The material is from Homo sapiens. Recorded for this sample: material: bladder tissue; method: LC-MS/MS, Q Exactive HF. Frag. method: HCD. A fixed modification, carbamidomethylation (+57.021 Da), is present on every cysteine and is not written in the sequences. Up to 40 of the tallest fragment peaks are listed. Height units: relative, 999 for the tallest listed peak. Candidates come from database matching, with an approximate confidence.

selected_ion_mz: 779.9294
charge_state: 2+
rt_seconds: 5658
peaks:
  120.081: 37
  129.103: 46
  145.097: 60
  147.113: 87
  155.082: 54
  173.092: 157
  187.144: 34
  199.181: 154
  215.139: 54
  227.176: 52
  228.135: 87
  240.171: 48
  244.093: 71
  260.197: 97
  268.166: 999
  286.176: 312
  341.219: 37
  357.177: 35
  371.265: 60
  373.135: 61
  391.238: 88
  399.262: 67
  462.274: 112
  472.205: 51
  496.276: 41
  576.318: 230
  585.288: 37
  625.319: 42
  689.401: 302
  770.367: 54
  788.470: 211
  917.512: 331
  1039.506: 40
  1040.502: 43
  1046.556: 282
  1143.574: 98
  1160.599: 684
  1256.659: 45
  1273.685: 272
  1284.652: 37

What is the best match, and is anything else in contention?
ATIINEEVLNAMLK
Match confidence: 0.99
Runners-up: n/a

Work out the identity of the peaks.
129.103 → y1-H2O
145.097 → a2
147.113 → y1
155.082 → b2-H2O
173.092 → b2
187.144 → int. TI-CO
199.181 → int. II-CO
215.139 → int. TI
227.176 → int. II
228.135 → int. IN
244.093 → int. NE
260.197 → y2
268.166 → b3-H2O
286.176 → b3
341.219 → int. IIN
357.177 → int. INE
371.265 → a4
373.135 → int. NEE
391.238 → y3
399.262 → b4
462.274 → y4
472.205 → int. NEEV
496.276 → b5-NH3
576.318 → y5
625.319 → b6-NH3
689.401 → y6
788.470 → y7
917.512 → y8
1046.556 → y9
1143.574 → y10-NH3
1160.599 → y10
1256.659 → y11-NH3
1273.685 → y11

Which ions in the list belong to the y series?
y1, y2, y3, y4, y5, y6, y7, y8, y9, y10 and y11.